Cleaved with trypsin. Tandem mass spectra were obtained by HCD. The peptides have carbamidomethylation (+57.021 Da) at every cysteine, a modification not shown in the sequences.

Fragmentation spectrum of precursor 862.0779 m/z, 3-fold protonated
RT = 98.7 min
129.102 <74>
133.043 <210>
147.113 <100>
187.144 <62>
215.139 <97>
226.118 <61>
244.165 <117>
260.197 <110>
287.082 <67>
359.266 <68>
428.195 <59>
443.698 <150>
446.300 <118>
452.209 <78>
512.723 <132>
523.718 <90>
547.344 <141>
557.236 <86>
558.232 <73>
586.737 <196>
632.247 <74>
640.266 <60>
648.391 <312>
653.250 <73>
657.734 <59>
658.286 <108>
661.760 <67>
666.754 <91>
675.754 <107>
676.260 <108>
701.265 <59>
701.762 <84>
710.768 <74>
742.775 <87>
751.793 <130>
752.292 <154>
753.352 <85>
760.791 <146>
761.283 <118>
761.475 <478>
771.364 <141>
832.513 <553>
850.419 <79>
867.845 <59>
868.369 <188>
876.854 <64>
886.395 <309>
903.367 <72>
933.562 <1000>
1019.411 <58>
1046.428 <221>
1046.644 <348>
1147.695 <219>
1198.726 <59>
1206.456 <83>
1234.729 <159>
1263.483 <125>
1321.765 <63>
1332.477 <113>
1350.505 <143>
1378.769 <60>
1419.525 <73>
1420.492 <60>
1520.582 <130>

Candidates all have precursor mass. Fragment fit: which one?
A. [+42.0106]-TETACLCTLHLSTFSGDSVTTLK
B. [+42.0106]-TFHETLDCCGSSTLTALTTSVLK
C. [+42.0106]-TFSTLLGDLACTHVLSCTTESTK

The answer is [+42.0106]-TFHETLDCCGSSTLTALTTSVLK, option B. Matched ions (b and y): 3 for A, 28 for B and 1 for C.

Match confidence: high, 99%
Ions assigned:
- 933.562: y9
- 832.513: y8
- 761.475: y7
- 1046.644: y10
- 648.391: y6
- 886.395: b7
- 1046.428: b8
- 1147.695: y11
- 133.043: imm. C(cam)
- 868.369: b7-H2O
- 1234.729: y12
- 443.698: b7++
- 760.791: b13-H2O++
- 1350.505: b11
- 547.344: y5
- 771.364: b6
- 1520.582: b13-H2O
- 1263.483: b10
- 446.300: y4
- 1332.477: b11-H2O
- 260.197: y2
- 676.260: b11++ isotope
- 658.286: b5
- 675.754: b11++
- 147.113: y1
- 215.139: y4-NH3++
- 666.754: b11-H2O++
- 523.718: b8++
- 557.236: b4
- 753.352: b6-H2O
- 1206.456: b9
- 129.102: y1-H2O
- 632.247: b10++
- 1419.525: b12-H2O
- 903.367: b16-H2O++
- 359.266: y3
- 876.854: b15++
- 1321.765: y13
- 640.266: b5-H2O
- 1378.769: y14
- 428.195: b3
- 867.845: b15-H2O++